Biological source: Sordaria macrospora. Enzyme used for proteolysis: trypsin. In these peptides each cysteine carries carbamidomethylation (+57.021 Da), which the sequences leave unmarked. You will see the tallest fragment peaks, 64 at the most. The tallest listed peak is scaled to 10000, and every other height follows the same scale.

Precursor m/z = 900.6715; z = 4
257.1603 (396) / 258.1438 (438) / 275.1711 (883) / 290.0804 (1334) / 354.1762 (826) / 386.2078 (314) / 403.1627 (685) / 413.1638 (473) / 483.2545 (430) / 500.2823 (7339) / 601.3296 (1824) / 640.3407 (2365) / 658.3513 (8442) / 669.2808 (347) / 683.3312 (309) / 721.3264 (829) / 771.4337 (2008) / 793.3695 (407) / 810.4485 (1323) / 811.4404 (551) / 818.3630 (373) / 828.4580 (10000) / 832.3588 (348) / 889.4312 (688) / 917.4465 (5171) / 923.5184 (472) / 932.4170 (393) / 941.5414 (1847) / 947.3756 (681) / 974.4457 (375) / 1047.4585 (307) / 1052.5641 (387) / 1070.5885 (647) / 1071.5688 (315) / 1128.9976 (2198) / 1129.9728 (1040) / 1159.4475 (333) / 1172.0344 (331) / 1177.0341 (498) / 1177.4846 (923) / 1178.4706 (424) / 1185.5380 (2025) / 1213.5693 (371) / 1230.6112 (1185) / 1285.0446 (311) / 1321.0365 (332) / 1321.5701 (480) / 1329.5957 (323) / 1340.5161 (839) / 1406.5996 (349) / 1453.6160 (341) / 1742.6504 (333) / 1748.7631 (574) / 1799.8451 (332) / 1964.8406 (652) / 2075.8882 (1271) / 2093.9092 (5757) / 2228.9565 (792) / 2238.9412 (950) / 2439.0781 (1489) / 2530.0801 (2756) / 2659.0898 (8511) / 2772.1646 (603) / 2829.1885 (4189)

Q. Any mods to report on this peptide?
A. No modifications to list.

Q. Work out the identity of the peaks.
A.
| m/z | ion |
|---|---|
| 828.4580 | y8 |
| 2659.0898 | b22 |
| 658.3513 | y6 |
| 500.2823 | y4 |
| 2093.9092 | b18 |
| 917.4465 | b8 |
| 2829.1885 | b24 |
| 2530.0801 | b21 |
| 640.3407 | y6-H2O |
| 1128.9976 | b19²⁺ |
| 1185.5380 | b20²⁺ |
| 771.4337 | y7 |
| 941.5414 | y9 |
| 601.3296 | y5 |
| 290.0804 | internal CE |
| 810.4485 | y8-H2O |
| 2075.8882 | b18-H2O |
| 1230.6112 | y11 |
| 2238.9412 | b19-H2O |
| 275.1711 | y2 |
| 721.3264 | b6 |
| 354.1762 | internal PQQ |
| 403.1627 | internal LCE |
| 1964.8406 | b17 |
| 1070.5885 | y10 |
| 2772.1646 | b23 |
| 1748.7631 | b15 |
| 811.4404 | y8-NH3 |
| 1177.0341 | b20-NH3²⁺ |
| 1321.5701 | b22-NH3²⁺ |
| 413.1638 | internal PAED |
| 923.5184 | y9-H2O |
| 258.1438 | y2-NH3 |
| 483.2545 | y4-NH3 |
| 793.3695 | b14²⁺ |
| 257.1603 | y2-H2O |
| 932.4170 | b16²⁺ |
| 1052.5641 | y10-H2O |
| 818.3630 | b7 |
| 1213.5693 | y11-NH3 |
| 1406.5996 | b24-NH3²⁺ |
| 669.2808 | internal PAEDQQ |
| 1321.0365 | b22-H2O²⁺ |
| 1329.5957 | b12 |
| 386.2078 | y3-NH3 |
| 1047.4585 | b18²⁺ |

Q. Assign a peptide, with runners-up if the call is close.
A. PHKDNEPVPAEDQQYDTEYLCEIGIGTPQQK
Match probability: 0.98
Other candidates: none in contention